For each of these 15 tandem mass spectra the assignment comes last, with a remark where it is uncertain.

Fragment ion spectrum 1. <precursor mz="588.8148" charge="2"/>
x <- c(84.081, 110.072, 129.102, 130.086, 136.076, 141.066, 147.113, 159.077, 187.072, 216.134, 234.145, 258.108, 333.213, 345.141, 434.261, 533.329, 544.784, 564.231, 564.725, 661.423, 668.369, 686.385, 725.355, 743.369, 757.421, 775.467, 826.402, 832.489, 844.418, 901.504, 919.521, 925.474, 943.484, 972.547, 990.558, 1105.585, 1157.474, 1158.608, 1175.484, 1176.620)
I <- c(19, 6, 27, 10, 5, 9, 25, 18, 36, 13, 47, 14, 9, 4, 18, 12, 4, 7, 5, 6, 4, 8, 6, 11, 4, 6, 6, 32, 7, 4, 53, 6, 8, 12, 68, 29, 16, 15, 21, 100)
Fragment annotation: y1 +K = 147.113, y2 +S = 234.145, y3 +V = 333.213, y4 +T = 434.261, y5 +V = 533.329, y6 +K = 661.423, y7 +N = 775.467, y8 +G = 832.489, y9 +S = 919.521, y10 +A = 990.558, y11 +D = 1105.585, b2 +AD = 187.072, b3 +A = 258.108, b4 +S = 345.141, b8 = 743.369, b9 +T = 844.418, b10 +V = 943.484, y1-H2O = 129.102, y1-NH3 = 130.086, y2-H2O = 216.134, y9-H2O = 901.504, y10-H2O = 972.547, y11-NH3++ = 544.784, b8-H2O = 725.355, b9-H2O = 826.402, b10-H2O = 925.474, a2 = 159.077, precursor = 1176.620, imm(K-NH3) = 84.081
Proposed peptides:
#1 ADASGNKVTVSK | 99%
Elemental formula: C48H85N15O19; Matched intensity: 86%; Organism: Nitrososphaera viennensis; Cleavage: one end was not made by the enzyme; Order not fixed by the main ion series: none

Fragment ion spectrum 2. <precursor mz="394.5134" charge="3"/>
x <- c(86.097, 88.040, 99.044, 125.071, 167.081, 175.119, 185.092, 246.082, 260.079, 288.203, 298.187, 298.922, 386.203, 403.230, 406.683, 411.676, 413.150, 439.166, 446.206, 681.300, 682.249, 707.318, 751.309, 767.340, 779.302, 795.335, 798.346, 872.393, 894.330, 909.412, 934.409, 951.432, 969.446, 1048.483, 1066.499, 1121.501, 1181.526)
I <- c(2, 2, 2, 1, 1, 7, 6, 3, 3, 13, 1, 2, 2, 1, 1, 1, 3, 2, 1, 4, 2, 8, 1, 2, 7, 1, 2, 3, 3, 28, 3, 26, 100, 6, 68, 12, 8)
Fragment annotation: none made
Proposed peptides: unknown

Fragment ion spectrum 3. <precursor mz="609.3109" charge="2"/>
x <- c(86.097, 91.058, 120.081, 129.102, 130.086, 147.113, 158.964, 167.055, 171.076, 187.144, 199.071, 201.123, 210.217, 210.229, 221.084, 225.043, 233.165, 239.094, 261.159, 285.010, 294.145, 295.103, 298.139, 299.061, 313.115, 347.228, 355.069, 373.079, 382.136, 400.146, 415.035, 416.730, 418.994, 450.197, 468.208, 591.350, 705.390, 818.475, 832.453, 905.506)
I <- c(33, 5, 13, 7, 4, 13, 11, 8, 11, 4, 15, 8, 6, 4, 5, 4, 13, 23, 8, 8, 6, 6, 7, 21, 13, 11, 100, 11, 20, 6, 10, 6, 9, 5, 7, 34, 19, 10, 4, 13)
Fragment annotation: y1 +K = 147.113, y3 +SI = 347.228, y5 +PF = 591.350, y6 +N = 705.390, y7 +L = 818.475, y8 +S = 905.506, b2 +[Delta:H(2)C(2)]-DG = 199.071, b3 +N = 313.115, b4 +S = 400.146, y1-H2O = 129.102, y1-NH3 = 130.086, b3-H2O = 295.103, b4-H2O = 382.136, a2 = 171.076, internal SL = 201.123, imm(L/I) = 86.097, imm(F) = 120.081
Proposed peptides:
#1 [Delta:H(2)C(2)]-DGNSLNPFSIK | 85%
#2 anything else | 15%
Matched intensity: 45%; Organism: Nitrososphaera viennensis; Order not fixed by the main ion series: D1-G2, P7-F8, S9-I10

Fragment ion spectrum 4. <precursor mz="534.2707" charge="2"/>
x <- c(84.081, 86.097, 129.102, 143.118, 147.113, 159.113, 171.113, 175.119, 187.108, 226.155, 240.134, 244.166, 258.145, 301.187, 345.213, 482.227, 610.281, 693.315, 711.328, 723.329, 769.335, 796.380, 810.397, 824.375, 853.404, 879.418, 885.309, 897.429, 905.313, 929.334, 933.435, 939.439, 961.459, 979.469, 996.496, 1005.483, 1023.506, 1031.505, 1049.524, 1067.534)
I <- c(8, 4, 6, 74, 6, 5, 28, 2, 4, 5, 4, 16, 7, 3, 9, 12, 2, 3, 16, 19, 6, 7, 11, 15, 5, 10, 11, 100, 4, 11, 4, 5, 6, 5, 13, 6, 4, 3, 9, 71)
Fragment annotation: none made
Proposed peptides: not identified

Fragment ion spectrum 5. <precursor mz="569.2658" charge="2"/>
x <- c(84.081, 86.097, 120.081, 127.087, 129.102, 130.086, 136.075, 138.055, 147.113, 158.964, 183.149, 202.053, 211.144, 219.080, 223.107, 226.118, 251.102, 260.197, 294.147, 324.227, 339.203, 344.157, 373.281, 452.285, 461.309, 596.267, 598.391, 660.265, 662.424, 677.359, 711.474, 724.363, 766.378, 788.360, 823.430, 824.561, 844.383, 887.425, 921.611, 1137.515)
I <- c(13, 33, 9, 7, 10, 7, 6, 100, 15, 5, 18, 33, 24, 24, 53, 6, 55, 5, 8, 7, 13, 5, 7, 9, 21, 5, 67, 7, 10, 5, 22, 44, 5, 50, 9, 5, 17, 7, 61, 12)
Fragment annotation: y1 +K = 147.113, y2 +M[Oxidation] = 294.147, y6 = 788.360, y7 +V = 887.425, b2 +SY = 251.102, b7 = 844.383, y1-H2O = 129.102, y1-NH3 = 130.086, y6-CH4SO = 724.363, y7-CH4SO = 823.430, a2 = 223.107, imm(K-NH3) = 84.081, imm(L/I) = 86.097, imm(F) = 120.081, imm(Y) = 136.075
Proposed peptides:
#1 SYVPFLDM[Oxidation]K plus a sodium ion in place of a proton (+21.982 Da), site not determined | 90%
Organism: Nitrososphaera viennensis

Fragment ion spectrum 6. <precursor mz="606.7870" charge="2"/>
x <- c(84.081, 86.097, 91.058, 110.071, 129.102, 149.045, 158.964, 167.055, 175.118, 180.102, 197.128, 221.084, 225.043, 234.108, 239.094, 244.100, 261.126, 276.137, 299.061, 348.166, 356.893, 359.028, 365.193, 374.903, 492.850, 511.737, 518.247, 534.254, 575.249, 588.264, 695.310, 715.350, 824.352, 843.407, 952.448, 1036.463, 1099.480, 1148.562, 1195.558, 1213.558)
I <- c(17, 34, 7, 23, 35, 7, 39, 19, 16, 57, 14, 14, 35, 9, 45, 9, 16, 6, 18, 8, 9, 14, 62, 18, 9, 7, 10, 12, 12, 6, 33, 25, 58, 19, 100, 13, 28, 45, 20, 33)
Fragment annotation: y1 +R = 175.118, y2 +W[Trp->Kynurenin] = 365.193, y5 +TND = 695.310, y6 +E = 824.352, y7 +K = 952.448, y8 +M[Oxidation] = 1099.480, b2 +IM[Oxidation] = 261.126, y2-NH3 = 348.166, b2-CH4SO = 197.128, b6-H2O = 715.350, imm(K-NH3) = 84.081, imm(L/I) = 86.097
Proposed peptides:
#1 IM[Oxidation]KETNDW[Trp->Kynurenin]R | 90%
Elemental formula: C50H81N15O18S; Matched intensity: 43%; Organism: Nitrososphaera viennensis; Order not fixed by the main ion series: T5-D7

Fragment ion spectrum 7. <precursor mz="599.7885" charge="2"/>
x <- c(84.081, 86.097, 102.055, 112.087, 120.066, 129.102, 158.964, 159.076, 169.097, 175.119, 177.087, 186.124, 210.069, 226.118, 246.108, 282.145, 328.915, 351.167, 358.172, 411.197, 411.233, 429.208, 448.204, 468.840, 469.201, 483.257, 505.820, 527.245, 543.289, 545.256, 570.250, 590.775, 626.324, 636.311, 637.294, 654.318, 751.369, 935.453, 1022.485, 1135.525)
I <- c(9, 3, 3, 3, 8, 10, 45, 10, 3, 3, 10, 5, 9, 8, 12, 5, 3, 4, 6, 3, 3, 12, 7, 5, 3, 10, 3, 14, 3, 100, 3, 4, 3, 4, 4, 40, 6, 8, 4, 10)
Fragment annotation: y1 +T = 120.066, y2 +G = 177.087, y5 +PSS = 448.204, y6 +P = 545.256, b2 +GK = 186.124, b4 +GD = 358.172, b5 +A = 429.208, b7 +PQ = 654.318, b8 +P = 751.369, b10 +PS = 935.453, b11 +S = 1022.485, y1-H2O = 102.055, y2-H2O = 159.076, y3-H2O = 246.108, y6-H2O = 527.245, b2-NH3 = 169.097, b3-NH3 = 226.118, b5-H2O = 411.197, b7-H2O = 636.311, b7-NH3 = 637.294, a7 = 626.324, internal PPS = 282.145, imm(K-NH3) = 84.081
Proposed peptides:
#1 GKGDAPQPPSSGT | 99%
Elemental formula: C49H79N15O20; Matched intensity: 70%; Organism: Nitrososphaera viennensis; Cleavage: one end was not made by the enzyme; Order not fixed by the main ion series: G1-K2, G3-D4, P6-Q7, P9-S10

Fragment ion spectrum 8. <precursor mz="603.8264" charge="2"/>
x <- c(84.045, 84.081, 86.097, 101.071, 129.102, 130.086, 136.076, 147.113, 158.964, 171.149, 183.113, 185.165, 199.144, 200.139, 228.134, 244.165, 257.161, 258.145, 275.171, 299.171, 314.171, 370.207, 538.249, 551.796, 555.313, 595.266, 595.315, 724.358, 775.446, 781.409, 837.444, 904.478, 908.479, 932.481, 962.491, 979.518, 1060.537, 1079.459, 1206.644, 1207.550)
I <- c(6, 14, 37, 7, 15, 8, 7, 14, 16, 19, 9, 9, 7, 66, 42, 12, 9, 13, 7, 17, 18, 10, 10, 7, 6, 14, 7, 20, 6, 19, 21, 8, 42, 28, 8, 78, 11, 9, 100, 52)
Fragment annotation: y1 +K = 147.113, y2 +Q = 275.171, y7 = 724.358, y8 +I = 837.444, y9 +A = 908.479, y10 +A = 979.518, b2 +NL = 228.134, b3 +A = 299.171, b4 +A = 370.207, b10 = 932.481, b11 +Q = 1060.537, y1-H2O = 129.102, y1-NH3 = 130.086, y2-H2O = 257.161, y2-NH3 = 258.145, y10-NH3 = 962.491, a2 = 200.139, precursor-NH3++ = 595.315, precursor = 1206.644, imm(Q-NH3) = 84.045, imm(K-NH3) = 84.081, imm(L/I) = 86.097, imm(Q) = 101.071
Proposed peptides:
#1 NLAAIAAGVEQK plus a sodium ion in place of a proton (+21.982 Da), site not determined | 90%
Organism: Nitrososphaera viennensis

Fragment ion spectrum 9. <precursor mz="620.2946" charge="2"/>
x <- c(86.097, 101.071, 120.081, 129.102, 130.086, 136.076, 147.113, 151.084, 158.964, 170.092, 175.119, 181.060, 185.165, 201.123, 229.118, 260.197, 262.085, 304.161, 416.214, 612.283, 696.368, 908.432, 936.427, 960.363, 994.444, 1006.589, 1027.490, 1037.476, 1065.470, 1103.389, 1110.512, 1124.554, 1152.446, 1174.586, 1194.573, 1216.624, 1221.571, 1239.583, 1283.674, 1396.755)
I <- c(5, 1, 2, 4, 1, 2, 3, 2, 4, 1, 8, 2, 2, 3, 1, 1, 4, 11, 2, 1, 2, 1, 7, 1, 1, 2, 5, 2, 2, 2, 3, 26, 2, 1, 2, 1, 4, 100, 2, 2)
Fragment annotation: none made
Proposed peptides: unidentified

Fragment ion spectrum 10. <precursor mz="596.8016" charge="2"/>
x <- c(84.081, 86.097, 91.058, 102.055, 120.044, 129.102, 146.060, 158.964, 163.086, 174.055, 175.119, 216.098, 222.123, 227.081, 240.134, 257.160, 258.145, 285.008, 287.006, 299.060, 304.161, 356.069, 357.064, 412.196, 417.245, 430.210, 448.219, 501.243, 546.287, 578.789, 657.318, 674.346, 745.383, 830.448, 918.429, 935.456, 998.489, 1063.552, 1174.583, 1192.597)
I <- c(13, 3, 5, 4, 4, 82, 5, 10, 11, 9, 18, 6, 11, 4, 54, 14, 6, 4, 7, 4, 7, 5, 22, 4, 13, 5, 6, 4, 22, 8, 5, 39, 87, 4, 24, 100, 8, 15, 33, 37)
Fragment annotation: y1 +R = 175.119, y2 +E = 304.161, y3 +L = 417.245, y4 +E = 546.287, y5 +Q = 674.346, y6 +A = 745.383, y7 +W[Trp->Kynurenin] = 935.456, y8 +K = 1063.552, b2 +EK = 258.145, b3 +W[Trp->Kynurenin] = 448.219, y5-NH3 = 657.318, y7-NH3 = 918.429, b2-H2O = 240.134, b3-H2O = 430.210, b4-H2O = 501.243, a1 = 102.055, precursor = 1192.597, imm(K-NH3) = 84.081, imm(L/I) = 86.097
Proposed peptides:
#1 EKW[Trp->Kynurenin]AQELER | 90%
Elemental formula: C51H81N15O18; Matched intensity: 64%; Organism: Nitrososphaera viennensis; Order not fixed by the main ion series: none

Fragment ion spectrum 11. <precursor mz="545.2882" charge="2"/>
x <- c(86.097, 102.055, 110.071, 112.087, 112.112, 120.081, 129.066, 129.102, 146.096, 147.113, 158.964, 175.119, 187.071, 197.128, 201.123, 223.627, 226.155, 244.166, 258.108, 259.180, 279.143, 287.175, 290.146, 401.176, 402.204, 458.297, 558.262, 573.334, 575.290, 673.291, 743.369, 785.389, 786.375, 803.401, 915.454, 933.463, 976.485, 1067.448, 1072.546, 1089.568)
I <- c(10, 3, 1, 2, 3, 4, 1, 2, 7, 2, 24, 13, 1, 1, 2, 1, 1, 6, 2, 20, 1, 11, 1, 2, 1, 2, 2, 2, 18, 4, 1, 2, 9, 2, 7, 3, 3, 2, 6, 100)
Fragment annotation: y1 +R = 175.119, y2 +D = 290.146, y4 +ER = 575.290, y6 +LD = 803.401, y6++ = 402.204, b2 +[Delta:H(2)C(2)]-IF = 287.175, b7 = 915.454, y4-NH3 = 558.262, y4-H2O++ = 279.143, y5-NH3 = 673.291, y6-H2O = 785.389, y6-NH3 = 786.375, a1 = 112.112, a2 = 259.180, precursor = 1089.568, internal DER = 401.176, imm(L/I) = 86.097, imm(E) = 102.055, imm(R-NH3) = 112.087, imm(F) = 120.081
Proposed peptides:
#1 [Delta:H(2)C(2)]-IFLDERDR | 75%
#2 anything else | 25%

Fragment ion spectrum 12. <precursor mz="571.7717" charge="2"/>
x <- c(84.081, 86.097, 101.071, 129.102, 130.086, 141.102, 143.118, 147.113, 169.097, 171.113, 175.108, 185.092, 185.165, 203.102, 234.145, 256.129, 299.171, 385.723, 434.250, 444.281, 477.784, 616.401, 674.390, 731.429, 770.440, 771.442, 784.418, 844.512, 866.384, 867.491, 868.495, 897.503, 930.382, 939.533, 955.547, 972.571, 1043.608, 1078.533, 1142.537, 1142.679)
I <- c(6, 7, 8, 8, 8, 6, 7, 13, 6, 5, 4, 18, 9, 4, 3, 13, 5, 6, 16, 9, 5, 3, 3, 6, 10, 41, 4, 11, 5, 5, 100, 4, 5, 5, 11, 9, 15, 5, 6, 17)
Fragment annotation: y1 +K = 147.113, y8 = 930.382, y1-H2O = 129.102, y1-NH3 = 130.086, y8-CH4SO = 866.384, a2 = 185.165, precursor = 1142.537, imm(K-NH3) = 84.081, imm(L/I) = 86.097
Proposed peptides:
#1 VIEGM[Oxidation]DVVDK with a sodium ion in place of a proton (+21.982 Da) (unlocalised) | 40%
#2 anything else | 60%

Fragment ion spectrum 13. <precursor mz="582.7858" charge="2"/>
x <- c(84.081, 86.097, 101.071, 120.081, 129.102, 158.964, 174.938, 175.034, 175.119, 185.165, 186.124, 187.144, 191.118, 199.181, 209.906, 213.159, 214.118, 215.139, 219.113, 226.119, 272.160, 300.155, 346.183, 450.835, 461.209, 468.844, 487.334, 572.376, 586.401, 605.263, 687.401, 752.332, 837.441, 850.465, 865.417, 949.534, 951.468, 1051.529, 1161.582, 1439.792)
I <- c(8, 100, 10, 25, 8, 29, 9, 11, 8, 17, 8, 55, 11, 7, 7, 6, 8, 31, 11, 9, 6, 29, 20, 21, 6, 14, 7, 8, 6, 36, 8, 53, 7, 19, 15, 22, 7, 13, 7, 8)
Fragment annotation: y1 +R = 175.119, y3 +GN = 346.183, y4 +N[Deamidated] = 461.209, y6 +GS = 605.263, y7 +F = 752.332, y8 +L = 865.417, b3 +ADI = 300.155, a3 = 272.160, imm(L/I) = 86.097, imm(F) = 120.081
Proposed peptides:
#1 ADILFGSN[Deamidated]GNR | 98%
Elemental formula: C49H77N15O18; Matched intensity: 43%; Organism: Nitrososphaera viennensis; Order not fixed by the main ion series: A1-I3, G6-S7, G9-N10

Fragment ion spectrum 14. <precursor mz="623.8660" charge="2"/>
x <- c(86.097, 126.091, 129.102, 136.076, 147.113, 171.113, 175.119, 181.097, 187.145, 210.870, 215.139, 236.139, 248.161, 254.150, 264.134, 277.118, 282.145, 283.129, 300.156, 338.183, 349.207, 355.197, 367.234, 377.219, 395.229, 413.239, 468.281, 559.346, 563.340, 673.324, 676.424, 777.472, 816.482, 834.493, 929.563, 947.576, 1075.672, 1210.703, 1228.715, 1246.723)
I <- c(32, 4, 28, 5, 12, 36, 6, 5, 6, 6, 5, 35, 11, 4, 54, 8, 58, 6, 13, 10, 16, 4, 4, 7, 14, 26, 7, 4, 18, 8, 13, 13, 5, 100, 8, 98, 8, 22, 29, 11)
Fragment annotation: y1 +K = 147.113, y2 +T = 248.161, y3 +T = 349.207, y5 +TL = 563.340, y6 +I = 676.424, y7 +T = 777.472, y8 +G = 834.493, y9 +I = 947.576, y10 +K = 1075.672, b2 +[Acetyl]-EK = 300.156, b3 +I = 413.239, y1-H2O = 129.102, y8-H2O = 816.482, y9-H2O = 929.563, b2-H2O = 282.145, b2-NH3 = 283.129, b3-H2O = 395.229, precursor = 1246.723, internal IG = 171.113, internal TI-CO = 187.145, internal TI = 215.139, imm(L/I) = 86.097
Proposed peptides:
#1 [Acetyl]-EKIGTITLTTK | 80%
#2 EK[Acetyl]IGTITLTTK | 10%
The site of the modification is ambiguous.
Organism: Nitrososphaera viennensis

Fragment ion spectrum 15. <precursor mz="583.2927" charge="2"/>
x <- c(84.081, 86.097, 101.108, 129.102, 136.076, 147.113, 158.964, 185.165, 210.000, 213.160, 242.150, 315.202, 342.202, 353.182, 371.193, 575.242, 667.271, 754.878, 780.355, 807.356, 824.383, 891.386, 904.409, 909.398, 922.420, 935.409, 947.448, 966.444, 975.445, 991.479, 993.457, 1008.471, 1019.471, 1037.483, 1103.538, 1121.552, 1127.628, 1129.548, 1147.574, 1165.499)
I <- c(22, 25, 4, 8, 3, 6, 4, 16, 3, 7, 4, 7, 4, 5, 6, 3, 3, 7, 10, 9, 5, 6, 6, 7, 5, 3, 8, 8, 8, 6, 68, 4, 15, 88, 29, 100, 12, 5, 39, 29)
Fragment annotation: y1 +K = 147.113, y3 +PA = 315.202, y8 = 824.383, b2 +LV = 213.160, b3 +E = 342.202, b10 = 1019.471, y1-H2O = 129.102, y8-NH3 = 807.356, y9-H2O = 935.409, a2 = 185.165, a10 = 991.479, imm(K-NH3) = 84.081, imm(L/I) = 86.097, imm(K) = 101.108
Proposed peptides:
#1 LVELGAETPAK with a calcium ion in place of two protons (+37.947 Da); the site is not settled | 40%
#2 anything else | 60%

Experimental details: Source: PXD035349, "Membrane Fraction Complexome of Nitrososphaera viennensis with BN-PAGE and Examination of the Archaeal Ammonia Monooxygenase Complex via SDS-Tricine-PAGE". Derived from Nitrososphaera viennensis EN76. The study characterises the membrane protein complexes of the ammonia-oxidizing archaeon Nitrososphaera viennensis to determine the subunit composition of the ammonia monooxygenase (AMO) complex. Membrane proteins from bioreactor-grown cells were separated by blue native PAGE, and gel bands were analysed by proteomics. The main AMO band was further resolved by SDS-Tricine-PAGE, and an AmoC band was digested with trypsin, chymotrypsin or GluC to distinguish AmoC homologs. The peptides come from proteins digested with trypsin. Spectrometer: Q Exactive HF. Where isotope peaks gave a fragment's charge, it was converted to its singly charged m/z.